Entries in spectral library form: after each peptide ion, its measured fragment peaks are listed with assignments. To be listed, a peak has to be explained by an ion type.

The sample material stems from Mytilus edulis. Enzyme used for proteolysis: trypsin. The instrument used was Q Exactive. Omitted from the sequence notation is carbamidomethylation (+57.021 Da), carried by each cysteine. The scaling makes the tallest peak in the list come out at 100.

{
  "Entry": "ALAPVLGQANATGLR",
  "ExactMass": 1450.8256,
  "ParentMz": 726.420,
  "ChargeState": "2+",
  "mz": [157.133, 169.097, 169.133, 175.118, 185.128, 197.128, 256.165, 268.165, 310.211, 345.222, 381.250, 446.270, 452.284, 517.312, 598.840, 631.350, 702.387, 830.446, 870.445, 887.468, 1000.551, 1099.622, 1196.671, 1267.709],
  "relInt": [23, 9, 46, 6, 30, 37, 7, 11, 13, 4, 8, 6, 4, 5, 21, 13, 23, 16, 7, 100, 82, 15, 42, 6],
  "assignment": ["a2", "int AP", "int PV-CO", "y1", "b2", "int PV", "b3", "int APV", "int PVL", "y3", "int LAPV", "y4", "b5", "y5", "y12 2+", "y6", "y7", "y8", "y9-NH3", "y9", "y10", "y11", "y12", "y13"]
}
Confidence in the match: 99%

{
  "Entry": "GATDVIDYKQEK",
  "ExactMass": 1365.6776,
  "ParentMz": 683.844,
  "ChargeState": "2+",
  "mz": [101.071, 102.055, 129.066, 129.102, 136.075, 147.112, 212.102, 258.143, 327.129, 345.139, 386.202, 387.187, 532.306, 695.373, 810.390, 923.485, 1022.533],
  "relInt": [36, 23, 39, 100, 25, 34, 12, 23, 24, 37, 25, 13, 12, 50, 72, 76, 27],
  "assignment": ["a2", "immonium E", "b2", "y1-H2O", "immonium Y", "y1", "b3-H2O", "y2-H2O", "b4-H2O", "b4", "y3-H2O", "y3-NH3", "y4", "y5", "y6", "y7", "y8"]
}
Confidence in the match: 99%